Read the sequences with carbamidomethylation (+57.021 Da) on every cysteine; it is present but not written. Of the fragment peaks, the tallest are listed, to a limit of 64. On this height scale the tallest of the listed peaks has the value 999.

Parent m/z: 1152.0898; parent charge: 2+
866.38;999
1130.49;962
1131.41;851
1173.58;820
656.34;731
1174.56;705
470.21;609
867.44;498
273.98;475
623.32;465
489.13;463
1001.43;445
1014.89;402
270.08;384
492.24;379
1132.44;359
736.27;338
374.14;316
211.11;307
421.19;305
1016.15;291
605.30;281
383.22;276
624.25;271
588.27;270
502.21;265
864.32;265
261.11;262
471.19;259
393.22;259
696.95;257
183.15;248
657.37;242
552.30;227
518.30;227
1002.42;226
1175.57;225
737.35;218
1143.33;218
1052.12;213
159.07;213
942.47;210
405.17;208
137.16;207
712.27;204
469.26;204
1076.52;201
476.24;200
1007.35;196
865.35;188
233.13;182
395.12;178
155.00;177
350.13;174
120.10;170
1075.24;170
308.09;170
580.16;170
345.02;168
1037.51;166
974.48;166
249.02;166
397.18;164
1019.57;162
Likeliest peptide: MAAFMALQHEPPLPIWSLDK[+8.0142] [near certain]
PTMs: a heavy SILAC label on K20 | Explained intensity: 60% | Bonds covered: 15 of 19 | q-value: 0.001 | Taxon: Saccharomyces cerevisiae | Measured neutral mass: 2302.165 Da | Residues the ladder does not order: M1-A3, P12-L13, P14-I15
Fragment matches:
- y1+, 155.00
- y2+, 270.08
- y3+, 383.22
- y4+, 470.21
- y5+, 656.34
- y7+, 866.38
- y9+, 1076.52
- y10+, 1173.58
- b3+, 273.98
- b4+, 421.19
- b5+, 552.30
- b6+, 623.32
- b7+, 736.27
- b8+, 864.32
- b9+, 1001.43
- b10+, 1130.49
- b19++, 1075.24
- y1-H2O+, 137.16
- b6-H2O+, 605.30
- a4+, 393.22
- precursor-H2O++, 1143.33
- imm F, 120.10
- imm W, 159.07
- y4+ isotope, 471.19
- y5+ isotope, 657.37
- b8+ isotope, 865.35
- y7+ isotope, 867.44
- b9+ isotope, 1002.42
- b10+ isotope, 1131.41
- y10+ isotope, 1174.56

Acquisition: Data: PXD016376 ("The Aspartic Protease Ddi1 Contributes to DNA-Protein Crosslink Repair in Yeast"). Material from Saccharomyces cerevisiae was analysed. Conditions of this sample: material: chromatin fraction. Digestion was done with trypsin. Tandem mass spectra were obtained on Orbitrap Fusion by means of HCD fragmentation. The fragment scans are low resolution (about ±0.5 m/z).